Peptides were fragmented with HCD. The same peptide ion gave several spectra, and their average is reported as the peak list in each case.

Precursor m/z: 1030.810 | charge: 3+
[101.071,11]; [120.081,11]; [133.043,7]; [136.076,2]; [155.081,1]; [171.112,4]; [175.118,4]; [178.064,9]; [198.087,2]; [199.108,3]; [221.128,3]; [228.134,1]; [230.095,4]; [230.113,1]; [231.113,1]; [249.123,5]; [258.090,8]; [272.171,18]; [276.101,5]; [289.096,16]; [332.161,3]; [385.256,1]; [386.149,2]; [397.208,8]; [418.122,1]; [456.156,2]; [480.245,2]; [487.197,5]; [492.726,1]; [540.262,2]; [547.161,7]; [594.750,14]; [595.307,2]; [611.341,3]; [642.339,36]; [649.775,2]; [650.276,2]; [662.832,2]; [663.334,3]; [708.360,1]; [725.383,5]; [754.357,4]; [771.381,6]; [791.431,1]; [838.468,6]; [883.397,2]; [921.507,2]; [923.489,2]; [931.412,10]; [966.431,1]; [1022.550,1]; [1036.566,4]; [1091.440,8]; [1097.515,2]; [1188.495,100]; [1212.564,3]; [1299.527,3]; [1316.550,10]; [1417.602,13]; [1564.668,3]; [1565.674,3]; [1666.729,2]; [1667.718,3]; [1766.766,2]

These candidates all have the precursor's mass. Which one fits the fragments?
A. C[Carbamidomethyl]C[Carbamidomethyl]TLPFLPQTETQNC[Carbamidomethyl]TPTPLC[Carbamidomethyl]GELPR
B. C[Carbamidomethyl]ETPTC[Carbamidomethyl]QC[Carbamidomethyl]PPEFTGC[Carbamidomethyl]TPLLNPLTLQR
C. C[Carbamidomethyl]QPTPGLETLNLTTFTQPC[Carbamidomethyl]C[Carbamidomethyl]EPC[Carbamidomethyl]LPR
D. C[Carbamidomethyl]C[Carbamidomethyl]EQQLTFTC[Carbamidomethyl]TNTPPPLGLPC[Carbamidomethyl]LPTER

Answer C: C[Carbamidomethyl]QPTPGLETLNLTTFTQPC[Carbamidomethyl]C[Carbamidomethyl]EPC[Carbamidomethyl]LPR.

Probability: 99%
Peaks accounted for:
101.071: imm(Q)
120.081: imm(F)
133.043: a1
155.081: internal PG
171.112: internal GL
175.118: y1
199.108: internal PT
221.128: internal TF-28
228.134: internal LN
230.095: internal PC[Carbamidomethyl]-28
230.113: internal TQ
231.113: internal TF-18
249.123: internal TF
258.090: internal PC[Carbamidomethyl]
272.171: y2
289.096: b2
385.256: y3
386.149: b3
397.208: internal PGLE
418.122: internal PC[Carbamidomethyl]C[Carbamidomethyl]
487.197: b4
547.161: internal PC[Carbamidomethyl]C[Carbamidomethyl]E
594.750: y9^2
595.307: internal PTPGLE
611.341: internal PGLETL
642.339: y5
649.775: y10-18^2
650.276: y10-18^2 13C
754.357: b7
771.381: y6
883.397: b8
931.412: y7
966.431: b9-18
1091.440: y8
1188.495: y9
1299.527: y10-17
1316.550: y10
1417.602: y11
1564.668: y12
1565.674: y12 13C
1766.766: y14